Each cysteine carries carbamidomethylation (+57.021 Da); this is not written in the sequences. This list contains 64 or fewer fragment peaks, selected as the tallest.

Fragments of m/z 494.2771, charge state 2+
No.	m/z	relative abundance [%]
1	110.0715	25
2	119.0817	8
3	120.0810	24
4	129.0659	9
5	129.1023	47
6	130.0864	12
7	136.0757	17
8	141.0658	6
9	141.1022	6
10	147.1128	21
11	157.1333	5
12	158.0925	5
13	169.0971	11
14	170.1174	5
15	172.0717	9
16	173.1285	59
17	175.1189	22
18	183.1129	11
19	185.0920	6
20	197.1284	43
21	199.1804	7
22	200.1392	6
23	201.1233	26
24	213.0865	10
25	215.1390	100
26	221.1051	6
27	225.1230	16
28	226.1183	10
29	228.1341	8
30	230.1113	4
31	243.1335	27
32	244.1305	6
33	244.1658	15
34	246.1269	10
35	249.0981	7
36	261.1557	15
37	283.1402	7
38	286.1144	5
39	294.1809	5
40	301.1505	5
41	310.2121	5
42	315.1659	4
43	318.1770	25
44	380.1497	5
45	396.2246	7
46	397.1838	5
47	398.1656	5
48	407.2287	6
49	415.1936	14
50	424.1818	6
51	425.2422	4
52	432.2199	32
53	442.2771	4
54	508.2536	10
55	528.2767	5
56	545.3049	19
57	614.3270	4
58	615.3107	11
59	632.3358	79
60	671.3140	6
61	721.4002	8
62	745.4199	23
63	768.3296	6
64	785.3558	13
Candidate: ELISLNGNK (confidence 99%)
Calculated mass: 986.5397 Da
Explained intensity: 62%
Cleavages seen: 7 of 8
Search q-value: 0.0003
Precursor neutral mass: 986.540 Da
Order not shown by the fragments: E1-L2
Interpreted peaks:
147.1128  y1
261.1557  y2
318.1770  y3
432.2199  y4
545.3049  y5
632.3358  y6
745.4199  y7
243.1335  b2
129.1023  y1-H2O
130.0864  y1-NH3
244.1305  y2-NH3
301.1505  y3-NH3
415.1936  y4-NH3
528.2767  y5-NH3
614.3270  y6-H2O
615.3107  y6-NH3
225.1230  b2-H2O
425.2422  b4-H2O
215.1390  a2
172.0717  int. NG
173.1285  int. IS-CO
183.1129  int. IS-H2O
200.1392  int. LN-CO
201.1233  int. IS
228.1341  int. LN
286.1144  int. NGN
315.1659  int. SLN

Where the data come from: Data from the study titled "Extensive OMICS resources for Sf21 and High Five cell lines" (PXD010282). Species in the dataset: Spodoptera frugiperda and Trichoplusia ni. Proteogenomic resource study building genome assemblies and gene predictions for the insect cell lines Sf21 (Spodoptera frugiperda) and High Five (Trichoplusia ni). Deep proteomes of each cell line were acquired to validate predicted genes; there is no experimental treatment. Sample details: strain: Sf21; material: cells; extract: tryptic peptides, high pH reversed-phase prefractionated; method: MaxQuant Andromeda peak list, HCD FTMS. Proteins were subjected to digestion with trypsin. Processing: isotope clusters collapsed and converted to charge 1; other peaks left as measured.